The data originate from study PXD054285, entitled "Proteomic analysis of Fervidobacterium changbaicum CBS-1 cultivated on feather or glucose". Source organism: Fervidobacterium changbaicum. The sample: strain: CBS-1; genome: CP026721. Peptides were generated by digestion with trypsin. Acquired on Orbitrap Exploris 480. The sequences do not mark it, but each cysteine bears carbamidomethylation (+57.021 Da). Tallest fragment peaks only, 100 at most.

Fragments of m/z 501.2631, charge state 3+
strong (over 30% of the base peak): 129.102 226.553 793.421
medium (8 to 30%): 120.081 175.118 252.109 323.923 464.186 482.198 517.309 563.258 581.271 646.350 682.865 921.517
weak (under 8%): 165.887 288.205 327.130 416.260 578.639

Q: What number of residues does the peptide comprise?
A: 12 amino acid residues.

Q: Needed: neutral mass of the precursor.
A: 1500.767 Da; that is (m/z − 1.00728) times 3.

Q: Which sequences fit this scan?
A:
* HNETVKFETQLR | almost certain, 99%

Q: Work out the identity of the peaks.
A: 120.08 (F immonium), 175.12 (y1+), 252.11 (b2+), 288.21 (y2+), 416.26 (y3+), 464.19 (b4-H2O+), 482.20 (b4+), 517.31 (y4+), 563.26 (b5-H2O+), 581.27 (b5+), 646.35 (y5+), 682.87 (y11++), 793.42 (y6+), 921.52 (y7+)

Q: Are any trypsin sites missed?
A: 1 missed: after K6.

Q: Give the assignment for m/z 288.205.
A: What appears at m/z 288.205 is y2+, namely the last 2 residues (LR), charge 1+.